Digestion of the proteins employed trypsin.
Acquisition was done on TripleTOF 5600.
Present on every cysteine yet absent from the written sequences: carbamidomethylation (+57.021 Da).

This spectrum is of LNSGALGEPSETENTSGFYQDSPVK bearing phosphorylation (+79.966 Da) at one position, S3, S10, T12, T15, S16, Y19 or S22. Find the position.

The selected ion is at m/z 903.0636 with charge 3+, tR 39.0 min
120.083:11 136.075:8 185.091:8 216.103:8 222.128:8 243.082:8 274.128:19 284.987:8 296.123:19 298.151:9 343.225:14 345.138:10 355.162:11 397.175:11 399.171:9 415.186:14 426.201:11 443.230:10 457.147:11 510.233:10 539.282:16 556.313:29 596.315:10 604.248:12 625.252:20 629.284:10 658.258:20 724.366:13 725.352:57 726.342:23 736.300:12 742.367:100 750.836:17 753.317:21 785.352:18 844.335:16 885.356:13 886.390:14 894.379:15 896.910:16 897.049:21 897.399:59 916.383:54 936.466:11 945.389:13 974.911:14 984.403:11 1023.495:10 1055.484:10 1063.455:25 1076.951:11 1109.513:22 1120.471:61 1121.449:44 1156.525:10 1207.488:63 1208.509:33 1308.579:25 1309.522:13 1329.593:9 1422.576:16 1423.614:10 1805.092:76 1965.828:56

S22 bears the modification, and the peptide is LNSGALGEPSETENTSGFYQDS(+79.97)PVK. Supporting ion data: y_4 at 510.233, y_5 at 625.252 and y_6 at 753.317. Fit: S22, not Y19. Looking at y_7 at 916.383, y_8 at 1063.455 and y_9 at 1120.471, the match is with S22, not with S16. Supporting ion data: y_7 at 916.383, y_9 at 1120.471 and y_10 at 1207.488. Fit: S22, not T15.

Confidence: 98%
Peak annotations: 120.08 immonium F, 136.08 immonium Y, 185.09 PS internal, 345.14 TEN internal, 355.16 b_4-NH3, 426.20 b_5-NH3, 443.23 b_5, 510.23 y_4, 539.28 b_6-NH3, 556.31 b_6, 596.32 b_7-NH3, 604.25 y_10++, 625.25 y_5, 724.37 b_8-H2O, 725.35 b_8-NH3, 736.30 y_6-NH3, 742.37 b_8, 753.32 y_6, 897.05 precursor-H2O+++, 897.40 precursor-NH3+++, 916.38 y_7, 974.91 y_17-NH3++, 1055.48 b_11, 1063.46 y_8, 1109.51 y_10-H3PO4, 1120.47 y_9, 1156.53 b_12, 1207.49 y_10, 1422.58 y_12, 1965.83 y_17